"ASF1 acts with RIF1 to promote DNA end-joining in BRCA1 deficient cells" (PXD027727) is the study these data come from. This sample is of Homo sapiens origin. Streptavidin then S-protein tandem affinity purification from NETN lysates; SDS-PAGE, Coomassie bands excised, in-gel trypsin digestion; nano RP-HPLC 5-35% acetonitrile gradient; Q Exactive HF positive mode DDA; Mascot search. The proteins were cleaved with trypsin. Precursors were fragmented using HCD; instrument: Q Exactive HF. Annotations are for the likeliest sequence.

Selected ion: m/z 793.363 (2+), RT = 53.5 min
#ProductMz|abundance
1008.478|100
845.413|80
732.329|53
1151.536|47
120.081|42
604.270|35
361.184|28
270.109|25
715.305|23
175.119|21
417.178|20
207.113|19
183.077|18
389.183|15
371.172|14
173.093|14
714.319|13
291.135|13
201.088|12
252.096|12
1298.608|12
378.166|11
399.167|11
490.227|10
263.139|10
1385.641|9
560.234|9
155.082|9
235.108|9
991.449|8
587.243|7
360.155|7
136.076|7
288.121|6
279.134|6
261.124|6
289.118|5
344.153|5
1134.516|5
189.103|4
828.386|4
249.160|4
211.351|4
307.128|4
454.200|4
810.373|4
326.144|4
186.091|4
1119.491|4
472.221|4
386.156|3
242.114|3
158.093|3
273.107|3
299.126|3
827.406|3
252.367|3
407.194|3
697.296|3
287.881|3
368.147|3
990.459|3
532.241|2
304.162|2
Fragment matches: 175.119 y1, 304.162 y2, 361.184 y3, 490.227 y4, 604.270 y5, 732.329 y6, 845.413 y7, 1008.478 y8, 1151.536 y9, 1298.608 y10, 1385.641 y11, 201.088 b2, 288.121 b3, 158.093 y1-17, 344.153 y3-17, 472.221 y4-18, 587.243 y5-17, 714.319 y6-18, 715.305 y6-17, 827.406 y7-18, 828.386 y7-17, 990.459 y8-18, 991.449 y8-17, 1134.516 y9-17, 183.077 b2-18, 270.109 b3-18, 417.178 b4-18, 560.234 b5-18, 173.093 a2, 207.113 int(SF-28), 235.108 int(SF), 263.139 int(FE(me)-28), 279.134 int(E(me)Y-28), 289.118 int(E(me)Y-18), 291.135 int(FE(me)), 307.128 int(E(me)Y), 360.155 int(SFE(me)-18), 378.166 int(SFE(me)), 454.200 int(FE(me)Y), 120.081 immonium F, 136.076 immonium Y
Suggested sequence: EASFE(me)YLQNEGER
Confidence: 0.90
Runners-up: -
Explained intensity: 85%
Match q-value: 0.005
Precursor neutral mass: 1584.711 Da